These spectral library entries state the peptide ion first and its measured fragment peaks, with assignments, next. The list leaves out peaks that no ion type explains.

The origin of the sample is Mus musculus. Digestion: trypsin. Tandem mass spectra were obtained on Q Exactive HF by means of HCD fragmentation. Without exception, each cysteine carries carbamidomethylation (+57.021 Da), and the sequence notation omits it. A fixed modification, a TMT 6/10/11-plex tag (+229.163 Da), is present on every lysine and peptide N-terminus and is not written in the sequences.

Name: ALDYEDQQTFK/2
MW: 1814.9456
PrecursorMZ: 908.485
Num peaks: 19
136.08 10 Y immonium
230.17 100 whole tag
273.21 18 a1
301.21 36 b1
376.28 21 y1
386.30 4 a2
408.14 3 int. DYE
414.29 15 b2
523.34 18 y2
529.32 60 b3
624.39 16 y3
692.38 5 b4
752.45 3 y4
821.43 10 b5
936.45 22 b6
995.54 4 y6
1064.51 4 b7
1192.57 5 b8
1402.66 4 y9
Chance of being right: 99%